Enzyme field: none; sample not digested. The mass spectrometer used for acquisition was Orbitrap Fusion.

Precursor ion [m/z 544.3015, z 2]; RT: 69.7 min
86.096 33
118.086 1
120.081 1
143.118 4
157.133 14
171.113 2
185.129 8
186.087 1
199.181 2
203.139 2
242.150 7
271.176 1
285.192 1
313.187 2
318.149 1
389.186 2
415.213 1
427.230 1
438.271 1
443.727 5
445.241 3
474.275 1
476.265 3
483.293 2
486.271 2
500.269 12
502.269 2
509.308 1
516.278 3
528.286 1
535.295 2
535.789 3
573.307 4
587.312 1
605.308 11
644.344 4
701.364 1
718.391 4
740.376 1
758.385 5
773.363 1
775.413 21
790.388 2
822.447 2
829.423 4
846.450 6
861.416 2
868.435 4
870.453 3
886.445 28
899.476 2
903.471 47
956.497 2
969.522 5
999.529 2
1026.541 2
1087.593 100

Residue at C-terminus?
That is leucine or isoleucine (L/I).

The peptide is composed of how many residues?
The peptide has 11 residues.

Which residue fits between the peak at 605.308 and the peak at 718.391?
Gap: 113.083 | Match: leucine or isoleucine (L/I) | Residue mass: 113.084

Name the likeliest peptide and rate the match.
ALGAGIERMGL (prob. 99%)

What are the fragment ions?
86.096: immonium L/I, 157.133: a2, 171.113: y2-H2O, 185.129: b2, 186.087: internal-GAG, 242.150: b3, 285.192: a4, 313.187: b4, 415.213: y8-NH3²⁺, 443.727: y9-NH3²⁺, 476.265: y4, 483.293: b6, 500.269: y10-NH3²⁺, 535.295: precursor-H2O²⁺, 535.789: precursor-NH3²⁺, 605.308: y5, 701.364: y6-NH3, 718.391: y6, 758.385: y7-NH3, 775.413: y7, 829.423: y8-NH3, 846.450: y8, 886.445: y9-NH3, 899.476: b9, 903.471: y9, 956.497: b10, 999.529: y10-NH3, 1087.593: precursor